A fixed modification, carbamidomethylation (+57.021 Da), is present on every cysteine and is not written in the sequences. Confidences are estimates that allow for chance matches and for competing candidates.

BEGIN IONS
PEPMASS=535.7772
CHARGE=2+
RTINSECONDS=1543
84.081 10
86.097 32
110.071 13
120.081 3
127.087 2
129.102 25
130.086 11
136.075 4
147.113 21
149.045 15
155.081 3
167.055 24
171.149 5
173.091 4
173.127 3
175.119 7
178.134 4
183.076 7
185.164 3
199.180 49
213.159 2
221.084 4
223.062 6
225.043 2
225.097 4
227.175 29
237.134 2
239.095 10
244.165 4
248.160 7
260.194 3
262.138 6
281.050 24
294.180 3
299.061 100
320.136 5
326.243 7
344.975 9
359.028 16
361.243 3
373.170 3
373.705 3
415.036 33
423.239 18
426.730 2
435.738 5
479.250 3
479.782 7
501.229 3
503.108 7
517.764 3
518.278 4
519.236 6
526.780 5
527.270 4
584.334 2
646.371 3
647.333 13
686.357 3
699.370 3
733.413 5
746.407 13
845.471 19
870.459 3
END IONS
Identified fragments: {"147.113": "y1 +K", "248.160": "y2 +T", "361.243": "y3 +I", "646.371": "y6 +AVD", "733.413": "y7 +S", "870.459": "y8 +H", "435.738": "y8(2+)", "479.250": "y9(2+) +S", "129.102": "y1-H2O", "130.086": "y1-NH3", "426.730": "y8-H2O(2+)", "183.076": "b2-H2O", "320.136": "b3-H2O", "173.091": "a2", "526.780": "parent-H2O(2+)", "527.270": "parent-NH3(2+)", "373.170": "int SAVD", "84.081": "immonium K-NH3", "86.097": "immonium L/I", "110.071": "immonium H"}
Candidate peptides:
  (ac)-ASHSAVDITK - 70%
Neutral mass: 1069.540 Da

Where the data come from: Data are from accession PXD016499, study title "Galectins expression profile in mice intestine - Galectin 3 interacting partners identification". The sample was taken from Mus musculus. The sample: strain: C57BL/6; material: jejunum enterocytes. Proteins were digested with trypsin. The peptide ions were fragmented by HCD.